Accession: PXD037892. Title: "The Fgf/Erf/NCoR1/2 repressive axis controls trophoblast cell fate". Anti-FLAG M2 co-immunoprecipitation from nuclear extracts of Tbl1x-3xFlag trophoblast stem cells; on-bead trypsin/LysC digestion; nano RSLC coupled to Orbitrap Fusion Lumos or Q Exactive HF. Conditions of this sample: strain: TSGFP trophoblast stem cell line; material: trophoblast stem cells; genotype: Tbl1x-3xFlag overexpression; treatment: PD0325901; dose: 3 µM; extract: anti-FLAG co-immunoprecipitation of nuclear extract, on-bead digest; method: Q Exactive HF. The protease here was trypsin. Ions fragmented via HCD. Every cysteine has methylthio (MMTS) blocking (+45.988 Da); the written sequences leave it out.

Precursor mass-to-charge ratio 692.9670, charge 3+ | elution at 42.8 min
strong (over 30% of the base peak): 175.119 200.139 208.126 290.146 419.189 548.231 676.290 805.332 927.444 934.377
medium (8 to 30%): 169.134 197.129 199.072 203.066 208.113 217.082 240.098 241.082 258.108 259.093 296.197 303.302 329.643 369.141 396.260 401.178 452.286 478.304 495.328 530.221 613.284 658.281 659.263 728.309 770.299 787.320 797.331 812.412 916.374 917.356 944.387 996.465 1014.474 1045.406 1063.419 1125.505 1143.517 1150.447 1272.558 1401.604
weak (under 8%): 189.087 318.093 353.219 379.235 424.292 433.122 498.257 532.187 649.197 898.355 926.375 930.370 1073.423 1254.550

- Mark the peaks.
  * 175.119 = y1+ +R
* 290.146 = y2+ +D
* 419.189 = y3+ +E
* 548.231 = y4+ +E
* 676.290 = y5+ +Q
* 805.332 = y6+ +E
* 934.377 = y7+ +E
* 1063.419 = y8+ +E
* 1150.447 = y9+ +S
* 200.139 = b2+ +AK
* 396.260 = b4+ +PV
* 495.328 = b5+ +V
* 812.412 = b8+ +SDD
* 927.444 = b9+ +D
* 1014.474 = b10+ +S
* 1143.517 = b11+ +E
* 1272.558 = b12+ +E
* 1401.604 = b13+ +E
* 401.178 = y3-H2O+
* 530.221 = y4-H2O+
* 658.281 = y5-H2O+
* 659.263 = y5-NH3+
* 329.643 = y5-H2O++
* 787.320 = y6-H2O+
* 917.356 = y7-NH3+
* 1045.406 = y8-H2O+
* 930.370 = y16-H2O++
* 379.235 = b4-NH3+
* 478.304 = b5-NH3+
* 996.465 = b10-H2O+
* 1125.505 = b11-H2O+
* 1254.550 = b12-H2O+
* 169.134 = PV-CO internal
* 189.087 = SE-CO internal
* 197.129 = PV internal
* 199.072 = SE-H2O internal
* 203.066 = SD internal
* 217.082 = SE internal
* 240.098 = EQ-H2O internal
* 241.082 = EE-H2O internal
* 258.108 = EQ internal
* 259.093 = EE internal
* 296.197 = PVV internal
* 318.093 = SDD internal
* 424.292 = KPVV internal
* 433.122 = SDDD internal
* 498.257 = PVVSD internal
* 613.284 = PVVSDD internal

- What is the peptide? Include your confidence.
  AKPVVSDDDSEEEQEEDR, confident, 99%

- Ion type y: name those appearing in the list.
  y1, y2, y3, y4, y5, y6, y7, y8 and y9.

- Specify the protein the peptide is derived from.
  SWI/SNF-related matrix-associated actin-dependent regulator of chromatin subfamily A member 4 (Smarca4, Q3TKT4), residues 1588 to 1605.

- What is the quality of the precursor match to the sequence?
  The computed m/z is 692.9662; the error is therefore +1.2 ppm.